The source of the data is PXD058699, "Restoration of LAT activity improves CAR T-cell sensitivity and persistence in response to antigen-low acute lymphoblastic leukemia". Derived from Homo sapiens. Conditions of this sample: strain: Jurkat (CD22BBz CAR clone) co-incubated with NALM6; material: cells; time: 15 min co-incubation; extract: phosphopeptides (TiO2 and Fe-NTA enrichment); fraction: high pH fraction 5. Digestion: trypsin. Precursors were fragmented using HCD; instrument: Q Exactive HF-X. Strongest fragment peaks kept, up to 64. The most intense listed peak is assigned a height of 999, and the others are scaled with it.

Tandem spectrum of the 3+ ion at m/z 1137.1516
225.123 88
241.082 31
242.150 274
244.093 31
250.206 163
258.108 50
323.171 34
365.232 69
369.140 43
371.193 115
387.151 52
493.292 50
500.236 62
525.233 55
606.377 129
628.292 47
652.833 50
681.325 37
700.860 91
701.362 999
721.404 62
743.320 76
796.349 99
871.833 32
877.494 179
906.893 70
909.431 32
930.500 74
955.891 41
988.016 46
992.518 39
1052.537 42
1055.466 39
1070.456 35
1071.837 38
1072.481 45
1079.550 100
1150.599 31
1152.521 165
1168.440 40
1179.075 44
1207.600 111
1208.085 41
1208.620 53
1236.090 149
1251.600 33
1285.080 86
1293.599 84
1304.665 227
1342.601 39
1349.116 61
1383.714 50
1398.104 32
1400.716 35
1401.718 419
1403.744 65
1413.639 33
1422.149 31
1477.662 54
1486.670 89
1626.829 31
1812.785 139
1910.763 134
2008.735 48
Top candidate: LQEEQDGGS[Phospho]S[Phospho]DEDR[Label:13C(6)]AGPAPPGASDGVDIQDVK[Label:2H(4)], probability 99%
Molecular formula: C125[13C]6H205[2H]4N39O63P2 | Error: +1.5 ppm | Cleavages seen: 21 of 31 | Measured neutral mass: 3408.433 Da | Order not shown by the fragments: L1-Q2, G7-D11, R14-A15, G16-A18, G25-V26, V31-K32
Interpreted peaks:
225.123 88 b2-NH3
241.082 31 unknown
242.150 274 b2
244.093 31 int(QD)
250.206 163 y2
258.108 50 int(QE)
323.171 34 int(GPAP)
365.232 69 y3
369.140 43 int(QEE-H2O)
371.193 115 b3
387.151 52 int(QEE)
493.292 50 y4
500.236 62 b4
525.233 55 int(PPGASD)
606.377 129 y5
628.292 47 b5
652.833 50 y13^2
681.325 37 unknown
700.860 91 unknown
701.362 999 y14^2
721.404 62 y6
743.320 76 b6
796.349 99 unknown
871.833 32 b16-H3PO4^2
877.494 179 y8
906.893 70 unknown
909.431 32 unknown
930.500 74 y19^2
955.891 41 unknown
988.016 46 y20^2
992.518 39 y9
1052.537 42 y21^2
1055.466 39 unknown
1070.456 35 unknown
1071.837 38 unknown
1072.481 45 unknown
1079.550 100 y10
1150.599 31 y11
1152.521 165 unknown
1168.440 40 unknown
1179.075 44 unknown
1207.600 111 y12
1208.085 41 unknown
1208.620 53 unknown
1236.090 149 unknown
1251.600 33 unknown
1285.080 86 y26-H3PO4^2
1293.599 84 unknown
1304.665 227 y13
1342.601 39 y27-H3PO4^2
1349.116 61 unknown
1383.714 50 y14-H2O
1398.104 32 unknown
1400.716 35 unknown
1401.718 419 y14
1403.744 65 unknown
1413.639 33 unknown
1422.149 31 unknown
1477.662 54 unknown
1486.670 89 unknown
1626.829 31 y17
1812.785 139 unknown
1910.763 134 b18-H3PO4
2008.735 48 b18